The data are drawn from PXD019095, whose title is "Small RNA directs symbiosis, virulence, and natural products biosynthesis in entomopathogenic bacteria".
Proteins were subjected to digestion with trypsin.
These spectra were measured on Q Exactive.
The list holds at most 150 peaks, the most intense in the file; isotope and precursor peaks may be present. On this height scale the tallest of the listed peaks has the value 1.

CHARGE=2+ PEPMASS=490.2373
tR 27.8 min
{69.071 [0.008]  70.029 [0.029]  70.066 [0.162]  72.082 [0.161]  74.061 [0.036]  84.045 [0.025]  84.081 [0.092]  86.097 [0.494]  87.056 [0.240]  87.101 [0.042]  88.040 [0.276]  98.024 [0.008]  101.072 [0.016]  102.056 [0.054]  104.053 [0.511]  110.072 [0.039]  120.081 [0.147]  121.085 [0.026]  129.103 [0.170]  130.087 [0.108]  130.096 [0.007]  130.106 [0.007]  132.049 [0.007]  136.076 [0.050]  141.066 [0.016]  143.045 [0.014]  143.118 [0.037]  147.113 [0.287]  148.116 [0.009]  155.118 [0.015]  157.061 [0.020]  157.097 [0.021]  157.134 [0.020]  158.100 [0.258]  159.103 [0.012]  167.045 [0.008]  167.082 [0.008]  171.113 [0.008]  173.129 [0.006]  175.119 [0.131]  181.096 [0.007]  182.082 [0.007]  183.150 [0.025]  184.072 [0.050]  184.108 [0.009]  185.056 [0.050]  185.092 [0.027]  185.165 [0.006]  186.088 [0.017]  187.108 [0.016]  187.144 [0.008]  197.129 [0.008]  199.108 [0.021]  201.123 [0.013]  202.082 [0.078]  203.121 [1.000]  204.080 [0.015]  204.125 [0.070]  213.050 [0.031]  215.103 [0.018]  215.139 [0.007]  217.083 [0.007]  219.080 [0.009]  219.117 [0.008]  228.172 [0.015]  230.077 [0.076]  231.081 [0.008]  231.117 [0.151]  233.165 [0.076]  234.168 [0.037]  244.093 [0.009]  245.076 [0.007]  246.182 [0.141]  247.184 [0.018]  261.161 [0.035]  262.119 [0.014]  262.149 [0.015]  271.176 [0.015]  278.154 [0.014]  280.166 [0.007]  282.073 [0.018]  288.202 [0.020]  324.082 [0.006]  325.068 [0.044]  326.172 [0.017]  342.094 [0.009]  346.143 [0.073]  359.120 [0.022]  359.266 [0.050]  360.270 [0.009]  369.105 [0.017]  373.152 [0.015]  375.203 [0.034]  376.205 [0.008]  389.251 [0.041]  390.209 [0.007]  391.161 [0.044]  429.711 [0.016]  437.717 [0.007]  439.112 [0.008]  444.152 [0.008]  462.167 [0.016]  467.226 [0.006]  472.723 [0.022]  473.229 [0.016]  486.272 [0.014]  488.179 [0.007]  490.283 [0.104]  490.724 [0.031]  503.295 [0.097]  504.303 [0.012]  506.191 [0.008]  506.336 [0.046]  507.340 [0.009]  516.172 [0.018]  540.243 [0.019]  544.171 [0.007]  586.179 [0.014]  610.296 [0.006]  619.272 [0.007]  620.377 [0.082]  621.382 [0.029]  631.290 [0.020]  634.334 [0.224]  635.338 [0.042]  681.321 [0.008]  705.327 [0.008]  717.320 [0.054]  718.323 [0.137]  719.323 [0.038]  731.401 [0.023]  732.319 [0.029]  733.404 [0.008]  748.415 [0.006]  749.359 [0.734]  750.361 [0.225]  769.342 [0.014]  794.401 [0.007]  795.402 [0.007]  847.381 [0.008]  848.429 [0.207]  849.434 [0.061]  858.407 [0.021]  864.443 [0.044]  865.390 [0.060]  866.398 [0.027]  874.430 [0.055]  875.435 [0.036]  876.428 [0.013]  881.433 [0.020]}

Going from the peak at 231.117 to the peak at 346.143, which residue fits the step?
Here the gap is 115.026, a match for aspartate (D) with its residue mass of 115.027.

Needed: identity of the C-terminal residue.
Arginine (R)

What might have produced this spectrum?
{"MVDMNTLR": 0.99}

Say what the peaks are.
[(175.12, "y1"), (288.20, "y2"), (389.25, "y3"), (503.30, "y4"), (634.33, "y5"), (749.36, "y6"), (848.43, "y7"), (231.12, "b2"), (346.14, "b3"), (271.18, "y2-NH3"), (486.27, "y4-NH3"), (203.12, "a2"), (187.11, "int(VD-CO)"), (187.14, "int(TL-CO)"), (197.13, "int(TL-H2O)"), (215.10, "int(VD)"), (215.14, "int(TL)"), (462.17, "int(DMNT)"), (72.08, "Imm-V"), (74.06, "Imm-T"), (86.10, "Imm-L/I"), (87.06, "Imm-N"), (88.04, "Imm-D"), (104.05, "Imm-M"), (87.10, "Imm-L/I M+1"), (204.13, "a2 M+1"), (504.30, "y4 M+1"), (635.34, "y5 M+1"), (750.36, "y6 M+1"), (849.43, "y7 M+1")]
Probably mixed in: NDENFLVK (2+, m/z 489.75): y1 147.11, b2 230.08, y2 246.18, b3 359.12, y3 359.27, y4 506.34, y5 620.38, y7 864.44